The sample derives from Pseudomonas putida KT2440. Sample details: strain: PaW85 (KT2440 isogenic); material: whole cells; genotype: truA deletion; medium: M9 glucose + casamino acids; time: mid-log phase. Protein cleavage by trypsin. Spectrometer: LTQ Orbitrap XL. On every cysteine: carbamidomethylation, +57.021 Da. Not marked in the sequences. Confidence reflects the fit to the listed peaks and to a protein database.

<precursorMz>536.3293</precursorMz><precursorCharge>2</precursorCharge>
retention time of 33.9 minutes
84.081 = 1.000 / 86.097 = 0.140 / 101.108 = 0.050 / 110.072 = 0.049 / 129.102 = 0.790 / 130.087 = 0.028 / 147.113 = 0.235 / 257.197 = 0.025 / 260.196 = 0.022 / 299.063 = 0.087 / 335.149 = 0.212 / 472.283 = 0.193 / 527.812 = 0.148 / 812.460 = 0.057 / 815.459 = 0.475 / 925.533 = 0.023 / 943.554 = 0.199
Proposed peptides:
  KKAEQLNIK, 99%
Modifications: none
Formula: C47H86N14O14
Error: -0.7 ppm
Matched intensity: 90%
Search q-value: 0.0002
Protein's organism: Pseudomonas putida
Stretches of unproven order: A3-N7
Assigned peaks:
147.113	y1 +K
260.196	y2 +I
815.459	y7
943.554	y8 +K
472.283	y8^2+
257.197	b2 +KK
812.460	b7
129.102	y1-H2O
130.087	y1-NH3
101.108	a1
527.812	prec-NH3^2+
84.081	immonium K-NH3
86.097	immonium L/I